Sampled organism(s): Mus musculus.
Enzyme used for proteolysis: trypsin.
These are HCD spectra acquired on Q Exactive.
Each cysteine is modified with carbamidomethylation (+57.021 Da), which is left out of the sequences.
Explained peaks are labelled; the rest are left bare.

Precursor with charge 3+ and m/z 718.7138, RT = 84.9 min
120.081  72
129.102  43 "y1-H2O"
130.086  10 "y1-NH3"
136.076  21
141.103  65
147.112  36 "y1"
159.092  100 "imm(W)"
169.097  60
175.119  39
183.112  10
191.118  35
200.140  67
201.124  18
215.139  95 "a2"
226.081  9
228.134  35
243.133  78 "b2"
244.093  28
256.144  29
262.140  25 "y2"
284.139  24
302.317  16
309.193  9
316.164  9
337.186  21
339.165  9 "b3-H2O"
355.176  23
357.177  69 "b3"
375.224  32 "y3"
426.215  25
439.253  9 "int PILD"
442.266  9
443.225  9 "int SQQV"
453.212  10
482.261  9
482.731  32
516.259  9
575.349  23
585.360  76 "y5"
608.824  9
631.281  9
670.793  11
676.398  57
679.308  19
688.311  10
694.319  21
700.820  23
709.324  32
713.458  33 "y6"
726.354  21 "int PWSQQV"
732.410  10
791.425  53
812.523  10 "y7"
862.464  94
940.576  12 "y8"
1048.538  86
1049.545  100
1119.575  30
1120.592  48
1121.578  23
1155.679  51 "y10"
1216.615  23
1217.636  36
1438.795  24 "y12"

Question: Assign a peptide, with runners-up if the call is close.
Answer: LENIMDPWSQQVKPILDK
Assignment confidence: 0.99
Close rivals: none

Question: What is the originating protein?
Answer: Amine oxidase (Aoc1l3, Q6WIZ7), residues 640 to 657.

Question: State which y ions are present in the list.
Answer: y1, y2, y3, y5, y6, y7, y8, y10 and y12.